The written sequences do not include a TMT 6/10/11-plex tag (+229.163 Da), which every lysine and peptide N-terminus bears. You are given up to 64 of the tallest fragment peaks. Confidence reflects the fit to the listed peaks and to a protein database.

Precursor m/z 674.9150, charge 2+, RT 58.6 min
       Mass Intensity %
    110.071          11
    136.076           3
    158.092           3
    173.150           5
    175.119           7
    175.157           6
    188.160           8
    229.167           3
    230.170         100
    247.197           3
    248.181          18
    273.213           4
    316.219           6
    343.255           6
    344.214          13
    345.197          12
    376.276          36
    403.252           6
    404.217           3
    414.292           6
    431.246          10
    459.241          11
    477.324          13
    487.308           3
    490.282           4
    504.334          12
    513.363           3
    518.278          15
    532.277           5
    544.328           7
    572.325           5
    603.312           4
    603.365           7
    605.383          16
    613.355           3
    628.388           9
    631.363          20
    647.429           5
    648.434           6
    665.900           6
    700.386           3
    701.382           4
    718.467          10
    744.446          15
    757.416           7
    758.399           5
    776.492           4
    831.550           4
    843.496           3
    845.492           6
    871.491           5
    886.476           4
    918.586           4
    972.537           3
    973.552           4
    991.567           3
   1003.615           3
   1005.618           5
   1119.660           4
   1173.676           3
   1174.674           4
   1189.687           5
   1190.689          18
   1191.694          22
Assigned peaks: 230.170 intact tag, 316.219 a1, 344.214 b1, 376.276 y1, 403.252 a2, 431.246 b2, 487.308 y2-NH3, 490.282 a3, 504.334 y2, 518.278 b3, 603.365 a4, 605.383 y3, 613.355 b4-H2O, 631.363 b4, 718.467 y4, 744.446 b5, 831.550 y5, 845.492 b6, 918.586 y6, 973.552 b7, 1005.618 y7
Peptide candidates:
* NSSLLTQK 99%
Modified residues: only the fixed ones
Monoisotopic mass: 1347.8128 Da
Matched intensity: 52%
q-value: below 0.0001
Observed mass: 1347.815 Da

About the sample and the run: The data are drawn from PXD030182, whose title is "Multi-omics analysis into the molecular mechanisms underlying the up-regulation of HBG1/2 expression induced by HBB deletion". Source species: Homo sapiens. Sample conditions: strain: HUDEP2; material: cells; mixed conditions: wild type and HBB knockout. For digestion, trypsin was used. Fragmentation by HCD; spectra measured on LTQ Orbitrap.